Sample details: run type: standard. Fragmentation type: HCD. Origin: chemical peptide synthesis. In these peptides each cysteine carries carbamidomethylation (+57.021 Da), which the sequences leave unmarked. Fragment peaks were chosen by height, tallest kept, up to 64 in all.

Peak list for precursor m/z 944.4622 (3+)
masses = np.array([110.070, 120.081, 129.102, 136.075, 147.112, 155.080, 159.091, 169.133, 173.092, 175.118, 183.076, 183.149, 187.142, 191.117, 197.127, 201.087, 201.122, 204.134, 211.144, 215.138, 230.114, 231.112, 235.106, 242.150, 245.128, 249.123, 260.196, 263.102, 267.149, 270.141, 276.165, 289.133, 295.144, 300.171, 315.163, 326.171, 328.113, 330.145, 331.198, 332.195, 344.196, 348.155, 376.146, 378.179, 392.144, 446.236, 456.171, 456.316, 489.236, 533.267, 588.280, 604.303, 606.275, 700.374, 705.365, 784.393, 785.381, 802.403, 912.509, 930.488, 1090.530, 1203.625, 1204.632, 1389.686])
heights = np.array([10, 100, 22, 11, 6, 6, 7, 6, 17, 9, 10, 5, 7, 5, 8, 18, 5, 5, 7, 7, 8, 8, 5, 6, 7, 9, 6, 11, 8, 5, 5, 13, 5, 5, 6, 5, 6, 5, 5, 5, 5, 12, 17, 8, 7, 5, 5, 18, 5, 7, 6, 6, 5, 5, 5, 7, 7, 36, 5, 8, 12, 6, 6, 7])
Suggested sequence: EAFFTLFDETQIWICKPTASNQGK - 99%
PTMs: only the fixed ones; Calculated monoisotopic mass: 2830.3636 Da; Mass error: +0.4 ppm; Explained intensity: 70%; Bond coverage: 13 of 23
Peak identities:
147.112 → y1 +K
204.134 → y2 +G
332.195 → y3 +Q
446.236 → y4 +N
533.267 → y5 +S
604.303 → y6 +A
802.403 → y8 +PT
930.488 → y9 +K
1090.530 → y10 +C
1203.625 → y11 +I
1389.686 → y12 +W
201.087 → b2 +EA
348.155 → b3 +F
129.102 → y1-H2O
315.163 → y3-NH3
784.393 → y8-H2O
785.381 → y8-NH3
183.076 → b2-H2O
330.145 → b3-H2O
173.092 → a2
187.142 → int(TL-CO)
197.127 → int(TL-H2O)
215.138 → int(TL)
230.114 → int(TQ)
231.112 → int(FT-H2O)
235.106 → int(FD-CO)
242.150 → int(QI)
249.123 → int(FT)
263.102 → int(FD)
267.149 → int(FF-CO)
289.133 → int(CK)
295.144 → int(FF)
300.171 → int(IW)
392.144 → int(FDE)
120.081 → immonium F
159.091 → immonium W
1204.632 → y11+i